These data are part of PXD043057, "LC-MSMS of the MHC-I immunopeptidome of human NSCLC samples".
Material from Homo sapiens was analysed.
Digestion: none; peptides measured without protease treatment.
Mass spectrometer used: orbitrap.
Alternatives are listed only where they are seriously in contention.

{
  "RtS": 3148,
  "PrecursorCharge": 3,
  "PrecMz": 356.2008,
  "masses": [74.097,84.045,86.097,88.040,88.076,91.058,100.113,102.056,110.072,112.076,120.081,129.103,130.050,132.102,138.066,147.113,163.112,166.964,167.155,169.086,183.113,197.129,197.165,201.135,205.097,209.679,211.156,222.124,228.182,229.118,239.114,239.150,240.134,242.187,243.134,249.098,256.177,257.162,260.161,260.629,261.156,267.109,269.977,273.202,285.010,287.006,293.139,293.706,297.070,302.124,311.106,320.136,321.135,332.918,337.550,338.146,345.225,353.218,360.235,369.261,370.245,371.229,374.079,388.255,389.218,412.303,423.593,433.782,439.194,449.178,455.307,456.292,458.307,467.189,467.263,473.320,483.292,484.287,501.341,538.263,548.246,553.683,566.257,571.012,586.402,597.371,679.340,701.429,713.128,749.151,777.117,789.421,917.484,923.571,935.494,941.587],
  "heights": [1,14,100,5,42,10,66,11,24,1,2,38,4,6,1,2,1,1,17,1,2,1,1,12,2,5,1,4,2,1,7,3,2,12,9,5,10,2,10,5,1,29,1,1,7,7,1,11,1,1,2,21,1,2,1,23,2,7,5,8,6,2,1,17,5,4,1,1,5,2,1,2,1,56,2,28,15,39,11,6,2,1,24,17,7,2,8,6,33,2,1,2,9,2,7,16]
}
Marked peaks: 132.102 -> y1, 260.161 -> y2, 388.255 -> y3, 501.341 -> y4, 267.109 -> b2, 338.146 -> b3, 467.189 -> b4, 566.257 -> b5, 679.340 -> b6, 935.494 -> b8, 243.134 -> y2-NH3, 370.245 -> y3-H2O, 371.229 -> y3-NH3, 249.098 -> b2-H2O, 320.136 -> b3-H2O, 449.178 -> b4-H2O, 548.246 -> b5-H2O, 789.421 -> b7-H2O, 917.484 -> b8-H2O, 239.114 -> a2, 439.194 -> a4, 538.263 -> a5, 229.118 -> int(EV), 242.187 -> int(LK), 257.162 -> int(KQ), 84.045 -> immonium E-H2O, 86.097 -> immonium L/I, 102.056 -> immonium E, 110.072 -> immonium H
Best match: HEAEVLKQL (confidence 0.99)
PTMs: none | Formula: C47H79N13O15 | Matched intensity: 47% | Backbone bonds with an ion: 7 of 8 | Organism: Homo sapiens | Order taken from the database: H1-E2